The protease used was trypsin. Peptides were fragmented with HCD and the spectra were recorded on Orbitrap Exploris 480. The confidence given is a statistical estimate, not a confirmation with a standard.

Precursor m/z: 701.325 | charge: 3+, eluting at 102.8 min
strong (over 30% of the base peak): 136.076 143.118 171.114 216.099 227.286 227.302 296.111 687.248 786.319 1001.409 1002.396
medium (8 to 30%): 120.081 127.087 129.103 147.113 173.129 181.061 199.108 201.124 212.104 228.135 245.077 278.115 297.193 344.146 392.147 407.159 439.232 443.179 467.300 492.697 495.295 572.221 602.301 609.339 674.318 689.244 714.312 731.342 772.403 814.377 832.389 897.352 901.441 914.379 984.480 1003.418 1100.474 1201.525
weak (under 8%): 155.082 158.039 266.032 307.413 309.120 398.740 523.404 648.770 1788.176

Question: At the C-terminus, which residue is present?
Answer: K (lysine).

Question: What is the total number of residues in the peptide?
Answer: It contains 19 residues.

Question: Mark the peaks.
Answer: 120.08 -> immonium F, 127.09 -> GP-CO internal, 129.10 -> y1-H2O, 136.08 -> immonium Y, 143.12 -> a2, 147.11 -> y1, 155.08 -> GP internal, 171.11 -> b2, 173.13 -> TV-CO internal, 201.12 -> TV internal, 212.10 -> GPG internal, 216.10 -> SQ internal, 228.14 -> b3, 245.08 -> DE internal, 278.12 -> NY internal, 296.11 -> y2, 344.15 -> VDE internal, 392.15 -> DEF internal, 407.16 -> NYE internal, 443.18 -> y3, 467.30 -> a6, 492.70 -> y8-NH3(2+), 495.30 -> b6, 572.22 -> y4, 609.34 -> b7, 674.32 -> PGINYE internal, 687.25 -> y5, 772.40 -> b8, 786.32 -> y6, 897.35 -> y7-NH3, 901.44 -> b9, 914.38 -> y7, 984.48 -> b10-H2O, 1001.41 -> y8, 1100.47 -> y9, 1201.53 -> y10

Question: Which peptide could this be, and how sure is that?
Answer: AVGPGINYETVSQVDEFC[Methylthio]K
ID confidence: high

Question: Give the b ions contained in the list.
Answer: b2, b3, b6, b7, b8 and b9.